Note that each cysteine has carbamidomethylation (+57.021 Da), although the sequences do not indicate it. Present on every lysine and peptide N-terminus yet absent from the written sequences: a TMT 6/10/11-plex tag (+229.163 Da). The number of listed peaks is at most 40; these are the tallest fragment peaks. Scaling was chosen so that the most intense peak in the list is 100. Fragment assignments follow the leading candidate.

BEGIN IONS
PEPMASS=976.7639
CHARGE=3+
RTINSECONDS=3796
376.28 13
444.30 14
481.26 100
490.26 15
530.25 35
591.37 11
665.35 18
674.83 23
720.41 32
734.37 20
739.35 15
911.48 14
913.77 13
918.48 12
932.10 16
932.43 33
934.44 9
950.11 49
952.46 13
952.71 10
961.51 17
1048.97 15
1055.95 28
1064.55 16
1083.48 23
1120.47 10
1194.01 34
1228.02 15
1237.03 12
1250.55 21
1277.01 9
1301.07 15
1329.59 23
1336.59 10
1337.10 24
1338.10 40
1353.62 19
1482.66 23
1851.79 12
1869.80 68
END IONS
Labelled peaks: 376.28 y1, 665.35 y3, 530.25 y6^2, 444.30 b2, 591.37 b3, 720.41 b4, 1064.55 b7, 1353.62 b9, 1482.66 b10, 1869.80 b14, 1048.97 b16^2, 1277.01 b19^2, 734.37 y4-H3PO4, 961.51 y6-H3PO4, 481.26 y6-H3PO4^2, 674.83 y10-H3PO4^2, 739.35 y11-H3PO4^2, 1055.95 y16-H3PO4^2, 1120.47 y17-H3PO4^2, 1194.01 y18-H3PO4^2, 1250.55 y19-H3PO4^2, 918.48 b6-H2O, 1336.59 b9-NH3, 1851.79 b14-H2O, 1083.48 b17-H3PO4^2, 1228.02 b19-H3PO4^2
Top hit: TIFESEQCEESNADARS[+79.9663]CEK [very high]
Modifications: phosphorylation on S17 | Formula: C110[13C]8H189N30[15N]2O48PS2 | Calculated monoisotopic mass: 2927.2720 Da | Bonds covered: 10 of 19 | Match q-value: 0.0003 | Protein's organism: Plasmodium falciparum | Measured neutral mass: 2927.270 Da | Residues the ladder does not order: T1-I2, S5-Q7, C8-E9, S11-D14, A15-R16, C18-E19

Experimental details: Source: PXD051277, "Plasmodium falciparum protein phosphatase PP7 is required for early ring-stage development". In terms of species, the sample is from Plasmodium falciparum 3D7. Experimental condition: strain: 3D7 DiCre PP7-HA:loxP; material: schizonts (saponin-lysed parasite pellet); medium: RPMI 1640 with Albumax II in human erythrocytes; extract: SMOAC phosphopeptide enrichment, basic reversed-phase fractionation; tmt channels: vehicle (DMSO) vs rapamycin-induced PP7 disruption, 5 each; fraction: fraction 4. Protease: trypsin. Fragmentation by CID; spectra measured on Orbitrap Eclipse.